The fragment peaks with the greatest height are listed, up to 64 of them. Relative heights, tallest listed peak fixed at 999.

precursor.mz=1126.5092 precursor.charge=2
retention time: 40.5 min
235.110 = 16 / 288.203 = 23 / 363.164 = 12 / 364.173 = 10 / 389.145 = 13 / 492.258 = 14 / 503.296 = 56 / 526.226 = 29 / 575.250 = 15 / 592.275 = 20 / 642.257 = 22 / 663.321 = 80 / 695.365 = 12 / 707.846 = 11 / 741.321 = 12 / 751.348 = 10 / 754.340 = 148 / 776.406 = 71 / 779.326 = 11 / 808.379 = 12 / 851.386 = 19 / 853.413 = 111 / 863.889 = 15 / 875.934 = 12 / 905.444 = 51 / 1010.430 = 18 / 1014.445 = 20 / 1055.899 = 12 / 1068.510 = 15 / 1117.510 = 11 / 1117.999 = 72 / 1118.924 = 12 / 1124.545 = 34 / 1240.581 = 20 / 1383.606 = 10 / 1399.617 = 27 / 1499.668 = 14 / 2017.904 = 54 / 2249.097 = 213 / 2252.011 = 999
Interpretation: AYQYDIVC(cam)NGYELC(cam)SGAIR
Match confidence: almost certain, 99%
Mods: carbamidomethylation on C8 and carbamidomethylation on C14
Chemical formula: C97H146N26O32S2
Calculated monoisotopic mass: 2251.0038 Da
Precursor error: +0.0 ppm
Backbone bonds with an ion: 11 of 18
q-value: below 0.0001
Species: Caulobacter vibrioides
Peak labels:
b2: 235.110
y2: 288.203
b3: 363.164
y5: 503.296
b4: 526.226
y6: 663.321
y13-NH3++: 741.321
b6: 754.340
y7: 776.406
b7: 853.413
y15++: 863.889
y8: 905.444
y9: 1068.510
parent-H2O++: 1117.510
parent-NH3++: 1117.999
y12: 1399.617
y17: 2017.904
parent: 2252.011

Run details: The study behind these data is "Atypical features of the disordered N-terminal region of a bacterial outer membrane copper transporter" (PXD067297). Sample: Caulobacter vibrioides NA1000. Recorded for this sample: strain: NA1000; medium: PYE. Proteolysis was carried out with trypsin. Acquired on timsTOF Pro.